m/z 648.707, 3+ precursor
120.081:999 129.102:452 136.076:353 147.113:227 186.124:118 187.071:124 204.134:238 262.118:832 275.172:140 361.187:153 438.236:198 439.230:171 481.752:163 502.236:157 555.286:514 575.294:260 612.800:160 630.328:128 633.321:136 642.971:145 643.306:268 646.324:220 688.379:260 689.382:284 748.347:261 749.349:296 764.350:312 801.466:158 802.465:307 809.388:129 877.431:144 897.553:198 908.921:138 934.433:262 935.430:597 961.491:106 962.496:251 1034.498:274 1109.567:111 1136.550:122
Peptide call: AAGHQELVQIPSRPLLSK [60%]; another sequence or form [40%]
What each peak is: y1-H2O = 129.102 | y1 = 147.113 | y8 = 897.553
Probably co-isolated: KGTDIMYTGTLDC[+57.0215]WRK (3+), giving b2 = 186.124 | b6 = 646.324 | y5 = 764.350 | b7 = 809.388 | y6 = 877.431 | y9 = 1136.550

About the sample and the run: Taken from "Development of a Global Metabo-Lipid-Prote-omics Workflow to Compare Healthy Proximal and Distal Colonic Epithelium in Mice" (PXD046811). Taxonomy: Mus musculus. Sample details: genotype: wild type; health: healthy. The proteins were cleaved with trypsin. Instrument: Q Exactive HF-X, HCD.